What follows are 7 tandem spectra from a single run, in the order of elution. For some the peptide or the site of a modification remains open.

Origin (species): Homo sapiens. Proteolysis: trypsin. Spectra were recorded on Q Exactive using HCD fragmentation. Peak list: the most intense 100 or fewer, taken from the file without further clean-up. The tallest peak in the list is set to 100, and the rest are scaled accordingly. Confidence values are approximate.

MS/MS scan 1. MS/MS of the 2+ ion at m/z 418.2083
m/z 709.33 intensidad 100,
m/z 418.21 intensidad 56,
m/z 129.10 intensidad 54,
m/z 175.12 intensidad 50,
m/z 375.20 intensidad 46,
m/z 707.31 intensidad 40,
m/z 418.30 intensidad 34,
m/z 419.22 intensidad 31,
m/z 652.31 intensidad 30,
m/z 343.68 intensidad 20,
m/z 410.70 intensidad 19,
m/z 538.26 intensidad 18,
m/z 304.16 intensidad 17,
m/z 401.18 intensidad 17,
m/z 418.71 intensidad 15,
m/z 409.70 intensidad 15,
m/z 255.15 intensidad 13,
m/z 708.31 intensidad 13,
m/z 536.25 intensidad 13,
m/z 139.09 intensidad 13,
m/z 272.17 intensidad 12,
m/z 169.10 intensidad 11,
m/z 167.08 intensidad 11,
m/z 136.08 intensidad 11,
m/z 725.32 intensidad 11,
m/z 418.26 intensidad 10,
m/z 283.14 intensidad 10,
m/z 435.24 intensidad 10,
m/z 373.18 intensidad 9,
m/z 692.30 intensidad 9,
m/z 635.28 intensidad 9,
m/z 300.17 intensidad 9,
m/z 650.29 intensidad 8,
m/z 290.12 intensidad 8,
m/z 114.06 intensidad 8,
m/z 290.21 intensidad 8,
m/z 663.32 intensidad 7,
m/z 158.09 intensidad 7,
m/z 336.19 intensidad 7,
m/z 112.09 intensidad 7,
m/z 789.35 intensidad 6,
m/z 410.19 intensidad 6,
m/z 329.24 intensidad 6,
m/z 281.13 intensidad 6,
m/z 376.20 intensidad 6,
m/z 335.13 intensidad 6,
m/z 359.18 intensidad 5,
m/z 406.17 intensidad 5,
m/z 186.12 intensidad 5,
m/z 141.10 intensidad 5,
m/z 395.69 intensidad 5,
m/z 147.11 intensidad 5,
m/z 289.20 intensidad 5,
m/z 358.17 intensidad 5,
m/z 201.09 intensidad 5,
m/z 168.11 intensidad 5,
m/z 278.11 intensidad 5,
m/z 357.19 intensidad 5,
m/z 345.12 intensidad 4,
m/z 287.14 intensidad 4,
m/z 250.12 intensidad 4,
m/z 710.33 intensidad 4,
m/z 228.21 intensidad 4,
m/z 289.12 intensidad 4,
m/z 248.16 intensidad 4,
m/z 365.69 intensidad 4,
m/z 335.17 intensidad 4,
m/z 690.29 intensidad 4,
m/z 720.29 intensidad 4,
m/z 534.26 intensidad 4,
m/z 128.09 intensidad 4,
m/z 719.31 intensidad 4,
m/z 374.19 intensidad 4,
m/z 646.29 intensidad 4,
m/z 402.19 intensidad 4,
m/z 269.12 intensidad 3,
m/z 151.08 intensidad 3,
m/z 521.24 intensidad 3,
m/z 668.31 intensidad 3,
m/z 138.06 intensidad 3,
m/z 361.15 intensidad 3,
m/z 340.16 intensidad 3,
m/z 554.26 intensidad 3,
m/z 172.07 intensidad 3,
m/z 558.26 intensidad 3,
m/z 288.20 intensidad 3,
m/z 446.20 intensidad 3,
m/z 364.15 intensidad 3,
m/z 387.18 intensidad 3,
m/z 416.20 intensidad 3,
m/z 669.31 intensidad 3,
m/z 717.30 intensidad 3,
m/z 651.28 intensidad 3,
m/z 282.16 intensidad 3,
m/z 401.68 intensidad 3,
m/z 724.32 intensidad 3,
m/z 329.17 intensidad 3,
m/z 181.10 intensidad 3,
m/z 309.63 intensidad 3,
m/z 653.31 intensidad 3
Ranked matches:
  KGNYS(-h2o)ER - 0.90
PTMs: dehydration on S5
Mass error: +4.3 ppm
Matched intensity: 32%
Precursor neutral mass: 834.402 Da
Assignments:
418.21 → precursor++
175.12 → y1
707.31 → y6
304.16 → y2
418.71 → precursor++ iso1
409.70 → precursor-NH3++
536.25 → y4
272.17 → a3
169.10 → b2-NH3
136.08 → imm Y
283.14 → b3-NH3
373.18 → y3
300.17 → b3
650.29 → y5
158.09 → y1-NH3
112.09 → imm R-NH3
410.19 → precursor-NH3++ iso1
335.13 → GNY internal
186.12 → b2
168.11 → b2-H2O
287.14 → y2-NH3
690.29 → y6-NH3
374.19 → y3 iso1
446.20 → b4-NH3
282.16 → b3-H2O

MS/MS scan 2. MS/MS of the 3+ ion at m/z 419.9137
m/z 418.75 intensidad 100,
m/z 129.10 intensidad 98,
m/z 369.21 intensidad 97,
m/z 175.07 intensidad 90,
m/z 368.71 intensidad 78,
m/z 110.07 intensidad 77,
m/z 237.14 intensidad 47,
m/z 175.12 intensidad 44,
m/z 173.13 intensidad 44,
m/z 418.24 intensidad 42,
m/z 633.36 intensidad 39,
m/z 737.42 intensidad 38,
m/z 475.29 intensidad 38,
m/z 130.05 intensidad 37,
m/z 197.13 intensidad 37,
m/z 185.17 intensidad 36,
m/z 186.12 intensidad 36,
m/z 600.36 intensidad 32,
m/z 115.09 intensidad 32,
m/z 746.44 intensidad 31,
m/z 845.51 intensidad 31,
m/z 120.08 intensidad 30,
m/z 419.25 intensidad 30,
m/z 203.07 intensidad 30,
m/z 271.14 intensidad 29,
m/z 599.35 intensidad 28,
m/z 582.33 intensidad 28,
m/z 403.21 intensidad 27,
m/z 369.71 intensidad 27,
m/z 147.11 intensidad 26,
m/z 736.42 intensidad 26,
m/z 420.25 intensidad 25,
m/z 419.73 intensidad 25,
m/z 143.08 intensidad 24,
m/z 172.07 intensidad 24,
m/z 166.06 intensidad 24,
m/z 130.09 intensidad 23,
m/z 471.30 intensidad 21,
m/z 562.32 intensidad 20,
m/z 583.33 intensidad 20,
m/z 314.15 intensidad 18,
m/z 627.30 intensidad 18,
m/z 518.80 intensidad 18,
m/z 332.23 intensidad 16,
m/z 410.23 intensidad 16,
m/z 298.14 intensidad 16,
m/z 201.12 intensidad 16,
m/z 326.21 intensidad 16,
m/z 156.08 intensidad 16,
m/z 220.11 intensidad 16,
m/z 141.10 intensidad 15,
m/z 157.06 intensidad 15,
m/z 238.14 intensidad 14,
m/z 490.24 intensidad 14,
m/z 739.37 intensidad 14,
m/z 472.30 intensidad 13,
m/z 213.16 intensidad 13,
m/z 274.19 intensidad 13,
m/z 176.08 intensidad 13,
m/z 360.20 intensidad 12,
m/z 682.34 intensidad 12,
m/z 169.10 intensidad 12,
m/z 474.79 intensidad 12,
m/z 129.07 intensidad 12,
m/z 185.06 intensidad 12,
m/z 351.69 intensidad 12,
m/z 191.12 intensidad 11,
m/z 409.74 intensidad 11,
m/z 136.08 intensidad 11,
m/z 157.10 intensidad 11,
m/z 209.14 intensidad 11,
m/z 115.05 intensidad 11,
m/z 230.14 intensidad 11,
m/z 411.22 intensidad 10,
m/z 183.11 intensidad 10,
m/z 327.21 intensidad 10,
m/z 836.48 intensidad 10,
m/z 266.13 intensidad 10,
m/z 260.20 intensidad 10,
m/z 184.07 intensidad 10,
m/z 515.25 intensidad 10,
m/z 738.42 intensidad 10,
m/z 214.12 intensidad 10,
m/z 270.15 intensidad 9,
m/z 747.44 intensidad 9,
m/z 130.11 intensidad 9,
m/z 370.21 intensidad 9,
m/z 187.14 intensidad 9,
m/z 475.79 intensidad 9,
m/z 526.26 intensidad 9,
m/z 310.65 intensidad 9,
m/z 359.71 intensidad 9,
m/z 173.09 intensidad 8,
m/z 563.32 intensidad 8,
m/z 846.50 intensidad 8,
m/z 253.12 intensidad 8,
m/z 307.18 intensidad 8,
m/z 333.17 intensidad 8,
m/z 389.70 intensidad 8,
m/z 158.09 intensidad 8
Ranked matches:
  AANGVVLATEK(cam)K - 0.40
Precursor neutral mass: 1256.719 Da
Assignments:
129.10 → y1-H2O
633.36 → y5
115.09 → a2
746.44 → y6
845.51 → y7
147.11 → y1
143.08 → b2
130.09 → y1-NH3
562.32 → y4
332.23 → y2
747.44 → y6 iso1
130.11 → y1-H2O iso1
563.32 → y4 iso1
846.50 → y7 iso1

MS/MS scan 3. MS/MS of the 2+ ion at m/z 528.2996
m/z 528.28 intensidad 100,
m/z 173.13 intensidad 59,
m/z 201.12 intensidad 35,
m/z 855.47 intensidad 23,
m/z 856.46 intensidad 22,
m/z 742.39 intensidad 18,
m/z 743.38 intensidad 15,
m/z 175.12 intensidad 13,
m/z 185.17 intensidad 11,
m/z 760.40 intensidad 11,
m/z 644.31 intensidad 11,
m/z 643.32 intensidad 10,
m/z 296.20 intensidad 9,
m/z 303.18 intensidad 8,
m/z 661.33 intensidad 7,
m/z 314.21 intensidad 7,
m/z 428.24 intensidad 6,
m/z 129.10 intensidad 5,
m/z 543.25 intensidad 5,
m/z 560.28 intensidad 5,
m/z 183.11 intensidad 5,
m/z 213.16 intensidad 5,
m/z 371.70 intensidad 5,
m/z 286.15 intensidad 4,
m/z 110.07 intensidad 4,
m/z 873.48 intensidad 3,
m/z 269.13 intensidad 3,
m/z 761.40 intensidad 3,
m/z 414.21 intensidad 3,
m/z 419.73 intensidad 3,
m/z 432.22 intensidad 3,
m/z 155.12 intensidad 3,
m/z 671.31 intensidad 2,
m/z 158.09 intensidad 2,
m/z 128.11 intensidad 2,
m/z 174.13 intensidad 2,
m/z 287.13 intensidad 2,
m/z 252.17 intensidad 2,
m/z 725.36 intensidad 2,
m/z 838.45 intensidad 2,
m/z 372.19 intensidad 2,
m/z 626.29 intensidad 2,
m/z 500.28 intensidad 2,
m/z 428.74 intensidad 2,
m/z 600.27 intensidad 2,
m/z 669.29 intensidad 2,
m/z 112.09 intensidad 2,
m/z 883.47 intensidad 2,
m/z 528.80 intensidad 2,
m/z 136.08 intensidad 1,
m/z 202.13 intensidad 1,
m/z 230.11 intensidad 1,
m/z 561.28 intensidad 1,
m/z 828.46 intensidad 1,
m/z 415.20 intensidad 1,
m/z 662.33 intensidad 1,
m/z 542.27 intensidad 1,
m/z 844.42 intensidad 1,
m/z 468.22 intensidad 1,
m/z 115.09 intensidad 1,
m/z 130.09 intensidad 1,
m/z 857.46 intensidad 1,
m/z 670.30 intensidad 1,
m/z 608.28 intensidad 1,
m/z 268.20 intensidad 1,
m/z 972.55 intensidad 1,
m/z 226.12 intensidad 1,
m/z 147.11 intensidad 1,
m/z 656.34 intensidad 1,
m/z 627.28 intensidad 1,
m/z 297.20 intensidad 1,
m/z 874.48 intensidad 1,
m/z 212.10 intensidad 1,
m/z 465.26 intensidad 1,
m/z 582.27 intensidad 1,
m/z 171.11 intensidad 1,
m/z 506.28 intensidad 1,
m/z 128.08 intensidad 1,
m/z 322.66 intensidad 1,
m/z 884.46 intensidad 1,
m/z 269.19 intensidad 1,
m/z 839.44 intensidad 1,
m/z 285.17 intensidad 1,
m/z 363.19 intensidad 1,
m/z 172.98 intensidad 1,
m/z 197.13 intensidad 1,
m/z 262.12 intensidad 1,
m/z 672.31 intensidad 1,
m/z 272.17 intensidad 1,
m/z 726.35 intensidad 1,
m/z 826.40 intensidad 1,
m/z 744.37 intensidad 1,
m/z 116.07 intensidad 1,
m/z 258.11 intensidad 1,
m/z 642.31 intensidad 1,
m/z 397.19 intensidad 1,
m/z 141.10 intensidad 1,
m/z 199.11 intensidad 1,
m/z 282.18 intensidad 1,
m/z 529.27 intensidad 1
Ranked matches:
  TVIVT(-h2o)QEQR - 0.85
PTMs: dehydration on T5
Mass error: +7.1 ppm
Matched intensity: 52%
Precursor neutral mass: 1054.585 Da
Assignments:
173.13 → a2
201.12 → b2
855.47 → y7
742.39 → y6
175.12 → y1
185.17 → VI-CO internal
643.32 → y5
296.20 → b3-H2O
303.18 → y2
314.21 → b3
428.24 → y7++
543.25 → y4-NH3
560.28 → y4
183.11 → b2-H2O
213.16 → VI internal
371.70 → y6++
286.15 → y2-NH3
414.21 → y3-H2O
419.73 → y7-NH3++
432.22 → y3
158.09 → y1-NH3
174.13 → a2 iso1
725.36 → y6-NH3
838.45 → y7-NH3
626.29 → y5-NH3
428.74 → y7++ iso1
112.09 → imm R-NH3
202.13 → b2 iso1
230.11 → QE-CO internal
561.28 → y4 iso1
415.20 → y3-NH3
542.27 → y4-H2O
297.20 → b3-H2O iso1
212.10 → T(-h2o)Q internal
285.17 → y2-H2O
363.19 → y6-NH3++
258.11 → QE internal

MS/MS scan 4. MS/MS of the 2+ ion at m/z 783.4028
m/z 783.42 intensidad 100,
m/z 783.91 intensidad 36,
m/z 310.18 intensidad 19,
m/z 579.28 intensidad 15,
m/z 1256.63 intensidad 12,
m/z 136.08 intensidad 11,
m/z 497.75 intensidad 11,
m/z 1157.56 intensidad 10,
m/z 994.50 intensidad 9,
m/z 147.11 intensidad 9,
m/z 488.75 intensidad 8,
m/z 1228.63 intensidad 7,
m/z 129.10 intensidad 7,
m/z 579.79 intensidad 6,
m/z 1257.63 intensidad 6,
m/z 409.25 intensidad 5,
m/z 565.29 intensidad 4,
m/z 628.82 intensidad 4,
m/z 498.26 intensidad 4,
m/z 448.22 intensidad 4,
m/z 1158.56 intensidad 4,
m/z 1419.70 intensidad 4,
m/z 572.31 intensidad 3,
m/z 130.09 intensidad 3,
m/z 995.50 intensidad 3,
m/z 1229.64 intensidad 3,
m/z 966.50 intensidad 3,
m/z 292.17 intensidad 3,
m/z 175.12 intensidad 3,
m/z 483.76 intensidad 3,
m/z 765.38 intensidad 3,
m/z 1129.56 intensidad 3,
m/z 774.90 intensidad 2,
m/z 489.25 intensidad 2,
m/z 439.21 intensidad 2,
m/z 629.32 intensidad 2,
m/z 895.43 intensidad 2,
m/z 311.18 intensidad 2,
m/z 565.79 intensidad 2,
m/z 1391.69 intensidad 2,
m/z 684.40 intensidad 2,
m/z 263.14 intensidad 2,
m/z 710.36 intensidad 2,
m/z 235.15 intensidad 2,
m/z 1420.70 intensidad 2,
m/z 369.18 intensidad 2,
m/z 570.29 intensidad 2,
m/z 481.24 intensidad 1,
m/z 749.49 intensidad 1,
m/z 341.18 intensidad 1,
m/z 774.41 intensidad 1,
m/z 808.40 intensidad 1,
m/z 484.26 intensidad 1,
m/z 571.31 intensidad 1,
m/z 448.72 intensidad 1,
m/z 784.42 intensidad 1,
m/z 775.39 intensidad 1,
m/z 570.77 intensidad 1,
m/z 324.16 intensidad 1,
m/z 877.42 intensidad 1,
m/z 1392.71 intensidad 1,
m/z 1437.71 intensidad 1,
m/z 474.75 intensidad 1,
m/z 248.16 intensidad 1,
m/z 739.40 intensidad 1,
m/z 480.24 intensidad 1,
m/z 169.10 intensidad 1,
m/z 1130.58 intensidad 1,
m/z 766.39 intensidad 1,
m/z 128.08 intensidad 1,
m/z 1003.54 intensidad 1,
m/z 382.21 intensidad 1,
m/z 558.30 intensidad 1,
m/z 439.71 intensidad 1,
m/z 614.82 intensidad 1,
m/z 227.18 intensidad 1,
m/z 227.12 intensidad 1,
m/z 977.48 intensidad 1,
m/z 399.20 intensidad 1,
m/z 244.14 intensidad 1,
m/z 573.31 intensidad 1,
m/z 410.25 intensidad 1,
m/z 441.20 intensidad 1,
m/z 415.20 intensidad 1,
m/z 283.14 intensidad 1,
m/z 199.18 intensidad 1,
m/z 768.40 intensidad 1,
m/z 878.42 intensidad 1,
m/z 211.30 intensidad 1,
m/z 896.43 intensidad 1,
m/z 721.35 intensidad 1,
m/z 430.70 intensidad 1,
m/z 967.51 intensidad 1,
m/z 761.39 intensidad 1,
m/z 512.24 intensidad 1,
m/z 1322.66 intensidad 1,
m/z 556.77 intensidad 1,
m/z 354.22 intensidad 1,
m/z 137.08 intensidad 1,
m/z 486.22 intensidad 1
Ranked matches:
  SRK(cam)ESYSVYVYK - 0.65
  SRKE(cam)SYSVYVYK - 0.10
Too few site-determining ions to place the modification firmly.
Precursor neutral mass: 1564.791 Da
Assignments for the leading candidate:
310.18 → y2
579.28 → b9++
1256.63 → b10
136.08 → imm Y
497.75 → b8++
1157.56 → b9
994.50 → b8
147.11 → y1
488.75 → b8-H2O++
1228.63 → a10
129.10 → y1-H2O
579.79 → b9++ iso1
1257.63 → b10 iso1
409.25 → y3
628.82 → b10++
498.26 → b8++ iso1
448.22 → b7++
1158.56 → b9 iso1
1419.70 → b11
572.31 → y4
130.09 → y1-NH3
995.50 → b8 iso1
1229.64 → a10 iso1
966.50 → a8
292.17 → y2-H2O
1129.56 → a9
489.25 → b8-H2O++ iso1
439.21 → b7-H2O++
629.32 → b10++ iso1
895.43 → b7
311.18 → y2 iso1
1391.69 → a11
263.14 → VY internal
710.36 → b11++
235.15 → VY-CO internal
1420.70 → b11 iso1
774.41 → precursor-H2O++
808.40 → b6
448.72 → b7++ iso1
570.77 → b9-NH3++
877.42 → b7-H2O
1392.71 → a11 iso1
1130.58 → a9 iso1
558.30 → b4
439.71 → b7-H2O++ iso1
227.12 → b2-NH3
977.48 → b8-NH3
244.14 → b2
573.31 → y4 iso1
410.25 → y3 iso1
878.42 → b7-H2O iso1
896.43 → b7 iso1
967.51 → a8 iso1
1322.66 → y10
137.08 → imm Y iso1

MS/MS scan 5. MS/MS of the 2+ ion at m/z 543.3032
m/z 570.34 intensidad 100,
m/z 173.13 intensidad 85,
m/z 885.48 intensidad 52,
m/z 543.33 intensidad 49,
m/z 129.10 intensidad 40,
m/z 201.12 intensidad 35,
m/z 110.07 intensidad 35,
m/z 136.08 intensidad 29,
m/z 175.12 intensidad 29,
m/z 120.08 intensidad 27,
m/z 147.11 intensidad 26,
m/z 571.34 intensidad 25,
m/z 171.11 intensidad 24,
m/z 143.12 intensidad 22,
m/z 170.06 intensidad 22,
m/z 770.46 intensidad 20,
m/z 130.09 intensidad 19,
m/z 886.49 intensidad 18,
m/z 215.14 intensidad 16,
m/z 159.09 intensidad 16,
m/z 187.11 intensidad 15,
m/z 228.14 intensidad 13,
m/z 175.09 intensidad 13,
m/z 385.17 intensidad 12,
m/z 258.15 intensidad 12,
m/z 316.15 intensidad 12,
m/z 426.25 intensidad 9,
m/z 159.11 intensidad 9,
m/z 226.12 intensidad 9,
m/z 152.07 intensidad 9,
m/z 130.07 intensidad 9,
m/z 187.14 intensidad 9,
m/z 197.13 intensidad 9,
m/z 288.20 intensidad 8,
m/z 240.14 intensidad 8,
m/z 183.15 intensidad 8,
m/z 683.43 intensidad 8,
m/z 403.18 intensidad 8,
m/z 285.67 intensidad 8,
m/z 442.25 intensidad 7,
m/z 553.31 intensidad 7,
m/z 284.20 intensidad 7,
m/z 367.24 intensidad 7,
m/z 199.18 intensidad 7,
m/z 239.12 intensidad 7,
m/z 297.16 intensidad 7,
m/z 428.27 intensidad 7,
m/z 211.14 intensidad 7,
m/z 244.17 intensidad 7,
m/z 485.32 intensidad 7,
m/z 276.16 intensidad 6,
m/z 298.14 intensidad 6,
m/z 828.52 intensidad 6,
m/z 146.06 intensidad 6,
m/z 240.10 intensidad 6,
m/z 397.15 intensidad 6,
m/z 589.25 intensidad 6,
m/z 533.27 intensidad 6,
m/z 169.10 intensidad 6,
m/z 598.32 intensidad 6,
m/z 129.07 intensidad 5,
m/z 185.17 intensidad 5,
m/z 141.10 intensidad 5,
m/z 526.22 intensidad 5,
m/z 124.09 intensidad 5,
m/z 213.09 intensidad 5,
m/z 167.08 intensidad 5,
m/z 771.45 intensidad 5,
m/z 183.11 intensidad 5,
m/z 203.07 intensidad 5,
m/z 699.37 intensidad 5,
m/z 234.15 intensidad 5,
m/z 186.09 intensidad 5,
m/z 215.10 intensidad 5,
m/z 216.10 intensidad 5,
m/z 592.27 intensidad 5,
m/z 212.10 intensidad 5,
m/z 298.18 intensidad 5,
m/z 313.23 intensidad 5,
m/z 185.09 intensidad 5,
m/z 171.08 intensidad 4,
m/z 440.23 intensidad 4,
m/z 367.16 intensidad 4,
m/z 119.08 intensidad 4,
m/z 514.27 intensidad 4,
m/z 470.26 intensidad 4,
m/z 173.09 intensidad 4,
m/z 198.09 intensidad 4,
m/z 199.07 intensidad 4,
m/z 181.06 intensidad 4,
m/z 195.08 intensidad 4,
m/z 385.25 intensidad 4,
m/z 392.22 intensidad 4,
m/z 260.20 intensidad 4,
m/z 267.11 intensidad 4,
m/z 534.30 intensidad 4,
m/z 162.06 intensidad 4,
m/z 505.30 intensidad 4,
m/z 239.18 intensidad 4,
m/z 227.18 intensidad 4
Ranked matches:
  SLDSLPQAVR - 0.99
PTMs: none
Mass error: +3.8 ppm
Matched intensity: 37%
Precursor neutral mass: 1084.592 Da
Assignments:
570.34 → y5
173.13 → a2
885.48 → y8
201.12 → b2
175.12 → y1
571.34 → y5 iso1
770.46 → y7
886.49 → y8 iso1
385.17 → b4-H2O
316.15 → b3
683.43 → y6
403.18 → b4
285.67 → y5++
553.31 → y5-NH3
297.16 → PQA internal
298.14 → b3-H2O
183.11 → b2-H2O
298.18 → SLP internal
534.30 → precursor-H2O++

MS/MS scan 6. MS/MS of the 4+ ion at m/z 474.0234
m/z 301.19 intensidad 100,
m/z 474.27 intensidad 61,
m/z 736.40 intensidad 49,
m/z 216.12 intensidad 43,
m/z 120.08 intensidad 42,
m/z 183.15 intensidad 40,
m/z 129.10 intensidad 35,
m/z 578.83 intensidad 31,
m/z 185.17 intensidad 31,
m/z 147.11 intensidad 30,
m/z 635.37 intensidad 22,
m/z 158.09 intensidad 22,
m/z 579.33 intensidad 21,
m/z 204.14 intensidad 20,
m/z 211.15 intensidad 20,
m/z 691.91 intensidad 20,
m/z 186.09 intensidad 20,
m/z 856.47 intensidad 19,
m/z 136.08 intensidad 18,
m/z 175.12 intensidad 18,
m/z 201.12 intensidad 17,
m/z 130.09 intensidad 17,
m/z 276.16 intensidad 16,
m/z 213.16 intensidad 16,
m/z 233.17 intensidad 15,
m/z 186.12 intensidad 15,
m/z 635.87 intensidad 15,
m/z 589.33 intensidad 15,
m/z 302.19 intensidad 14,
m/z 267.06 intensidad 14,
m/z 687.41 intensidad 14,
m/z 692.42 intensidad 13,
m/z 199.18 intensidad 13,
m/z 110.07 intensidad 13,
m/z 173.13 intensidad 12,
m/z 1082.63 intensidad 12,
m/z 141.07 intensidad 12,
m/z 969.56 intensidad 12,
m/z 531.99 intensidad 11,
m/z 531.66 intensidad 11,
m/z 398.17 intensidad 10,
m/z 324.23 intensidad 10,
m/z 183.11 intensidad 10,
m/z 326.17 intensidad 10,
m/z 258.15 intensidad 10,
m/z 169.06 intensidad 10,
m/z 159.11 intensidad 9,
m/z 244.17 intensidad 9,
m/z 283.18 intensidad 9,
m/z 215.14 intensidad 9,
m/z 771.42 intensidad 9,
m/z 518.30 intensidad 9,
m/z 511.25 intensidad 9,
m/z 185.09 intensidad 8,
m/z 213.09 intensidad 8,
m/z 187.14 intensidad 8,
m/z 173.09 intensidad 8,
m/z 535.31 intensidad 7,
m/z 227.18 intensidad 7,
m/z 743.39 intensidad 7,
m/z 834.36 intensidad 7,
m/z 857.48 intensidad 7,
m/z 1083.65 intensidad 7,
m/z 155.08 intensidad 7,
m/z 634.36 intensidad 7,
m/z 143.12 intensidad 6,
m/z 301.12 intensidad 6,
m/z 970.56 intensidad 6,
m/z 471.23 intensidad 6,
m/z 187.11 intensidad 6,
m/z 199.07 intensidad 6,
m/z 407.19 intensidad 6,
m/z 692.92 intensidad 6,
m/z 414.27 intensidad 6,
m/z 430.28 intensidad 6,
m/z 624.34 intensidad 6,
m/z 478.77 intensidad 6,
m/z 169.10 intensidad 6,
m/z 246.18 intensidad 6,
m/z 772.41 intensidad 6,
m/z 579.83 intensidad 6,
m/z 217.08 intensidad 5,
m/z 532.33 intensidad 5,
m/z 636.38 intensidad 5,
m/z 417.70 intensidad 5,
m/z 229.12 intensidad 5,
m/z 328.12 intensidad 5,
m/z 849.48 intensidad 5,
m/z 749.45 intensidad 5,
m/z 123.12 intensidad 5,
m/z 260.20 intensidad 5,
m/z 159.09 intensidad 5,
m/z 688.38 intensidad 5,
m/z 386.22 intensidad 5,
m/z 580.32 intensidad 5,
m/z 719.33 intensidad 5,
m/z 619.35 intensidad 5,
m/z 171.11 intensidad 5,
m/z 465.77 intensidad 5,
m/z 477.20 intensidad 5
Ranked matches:
  NADPILISLK(cam)HGYIPGK - 0.90
PTMs: carbamidomethylation on K10
Mass error: +6.6 ppm
Matched intensity: 43%
Precursor neutral mass: 1892.064 Da
Assignments:
301.19 → y3
129.10 → y1-H2O
578.83 → y10++
147.11 → y1
635.37 → y11++
158.09 → a2
579.33 → y10++ iso1
204.14 → y2
691.91 → y12++
186.09 → b2
136.08 → imm Y
130.09 → y1-NH3
186.12 → y2-H2O
635.87 → y11++ iso1
302.19 → y3 iso1
692.42 → y12++ iso1
110.07 → imm H
531.99 → y14+++ iso1
531.66 → y14+++
398.17 → b4
324.23 → PIL internal
326.17 → DPI internal
169.06 → b2-NH3
283.18 → y3-H2O
771.42 → y7
511.25 → b5
535.31 → y9++
634.36 → y6
301.12 → b3
187.11 → y2-NH3
692.92 → y12++ iso2
414.27 → y4
624.34 → b6
478.77 → y8++
579.83 → y10++ iso2
386.22 → y10+++

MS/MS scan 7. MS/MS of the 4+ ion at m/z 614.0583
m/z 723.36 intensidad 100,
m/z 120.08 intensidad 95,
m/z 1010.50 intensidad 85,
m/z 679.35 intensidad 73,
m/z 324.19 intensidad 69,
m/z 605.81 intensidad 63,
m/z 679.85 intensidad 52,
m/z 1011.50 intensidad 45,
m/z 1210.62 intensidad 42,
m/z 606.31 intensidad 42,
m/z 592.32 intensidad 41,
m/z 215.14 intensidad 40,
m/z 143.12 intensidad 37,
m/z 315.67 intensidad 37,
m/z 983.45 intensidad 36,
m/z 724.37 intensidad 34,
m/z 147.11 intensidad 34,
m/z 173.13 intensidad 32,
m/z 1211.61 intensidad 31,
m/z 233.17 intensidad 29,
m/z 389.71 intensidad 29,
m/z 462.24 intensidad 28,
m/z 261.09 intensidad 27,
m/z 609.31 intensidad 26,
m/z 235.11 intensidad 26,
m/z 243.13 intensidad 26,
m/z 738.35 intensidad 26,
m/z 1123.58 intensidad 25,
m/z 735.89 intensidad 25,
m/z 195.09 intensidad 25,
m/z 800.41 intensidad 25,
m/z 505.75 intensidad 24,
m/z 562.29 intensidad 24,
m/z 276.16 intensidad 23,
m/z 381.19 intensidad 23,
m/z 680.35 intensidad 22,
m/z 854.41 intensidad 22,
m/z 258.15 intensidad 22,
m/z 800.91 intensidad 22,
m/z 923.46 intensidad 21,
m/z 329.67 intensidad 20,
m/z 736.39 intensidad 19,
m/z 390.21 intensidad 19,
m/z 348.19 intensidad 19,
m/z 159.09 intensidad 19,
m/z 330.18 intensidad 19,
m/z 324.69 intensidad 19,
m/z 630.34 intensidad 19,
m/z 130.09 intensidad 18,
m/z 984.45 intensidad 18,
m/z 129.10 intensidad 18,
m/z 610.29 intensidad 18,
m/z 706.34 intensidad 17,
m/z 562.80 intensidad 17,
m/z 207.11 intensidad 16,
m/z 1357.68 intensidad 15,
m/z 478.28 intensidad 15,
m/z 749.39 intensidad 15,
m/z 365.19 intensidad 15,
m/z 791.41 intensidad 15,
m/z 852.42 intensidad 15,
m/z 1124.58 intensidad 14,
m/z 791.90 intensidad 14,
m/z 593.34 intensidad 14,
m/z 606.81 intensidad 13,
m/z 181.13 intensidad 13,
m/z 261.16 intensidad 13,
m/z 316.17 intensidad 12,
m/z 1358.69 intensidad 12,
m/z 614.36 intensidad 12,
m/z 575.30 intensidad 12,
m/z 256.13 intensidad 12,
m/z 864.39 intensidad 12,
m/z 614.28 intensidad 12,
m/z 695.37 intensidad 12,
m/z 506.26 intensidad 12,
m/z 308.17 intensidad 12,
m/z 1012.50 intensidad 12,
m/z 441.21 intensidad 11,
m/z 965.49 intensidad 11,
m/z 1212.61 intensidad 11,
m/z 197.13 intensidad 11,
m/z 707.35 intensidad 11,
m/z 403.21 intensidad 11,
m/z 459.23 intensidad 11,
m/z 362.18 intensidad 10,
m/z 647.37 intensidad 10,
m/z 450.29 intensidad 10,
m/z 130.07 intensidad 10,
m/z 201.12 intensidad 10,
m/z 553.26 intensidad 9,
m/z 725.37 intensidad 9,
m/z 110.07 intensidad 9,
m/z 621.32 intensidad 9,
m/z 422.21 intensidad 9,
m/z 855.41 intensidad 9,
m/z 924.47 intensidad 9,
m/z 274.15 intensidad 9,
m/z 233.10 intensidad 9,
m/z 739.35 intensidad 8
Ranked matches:
  GLGHINMMELFSISK(cam)EFWEK - 0.75
Precursor neutral mass: 2452.204 Da
Assignments:
723.36 → b7
120.08 → imm F
1010.50 → y7
679.35 → y10++
605.81 → y9++
679.85 → y10++ iso1
1011.50 → y7 iso1
1210.62 → y9
606.31 → y9++ iso1
592.32 → b6
215.14 → EL-CO internal
143.12 → a2
983.45 → b9
724.37 → b7 iso1
147.11 → y1
173.13 → SI-CO internal
1211.61 → y9 iso1
233.17 → LF-CO internal
462.24 → y3
261.09 → ME internal
609.31 → y4
235.11 → FS internal
243.13 → EL internal
738.35 → y5
1123.58 → y8
735.89 → y11++
195.09 → GH internal
800.41 → y12++
505.75 → y7++
562.29 → y8++
276.16 → y2
680.35 → y10++ iso2
854.41 → b8
258.15 → y2-H2O
800.91 → y12++ iso1
923.46 → y6
736.39 → y11++ iso1
390.21 → ELF internal
348.19 → LFS internal
159.09 → imm W
330.18 → LFS-H2O internal
130.09 → y1-NH3
984.45 → b9 iso1
129.10 → y1-H2O
706.34 → b7-NH3
562.80 → y8++ iso1
207.11 → FS-CO internal
1357.68 → y10
478.28 → b5
365.19 → b4
791.41 → y12-H2O++
1124.58 → y8 iso1
791.90 → y12-H2O++ iso1
606.81 → y9++ iso2
261.16 → LF internal
1358.69 → y10 iso1
575.30 → b6-NH3
695.37 → a7
506.26 → y7++ iso1
308.17 → LGH internal
1012.50 → y7 iso2
1212.61 → y9 iso2
707.35 → b7-NH3 iso1
362.18 → b7++
450.29 → a5
201.12 → SI internal
725.37 → b7 iso2
110.07 → imm H
422.21 → GHIN internal
855.41 → b8 iso1
924.47 → y6 iso1
233.10 → ME-CO internal
739.35 → y5 iso1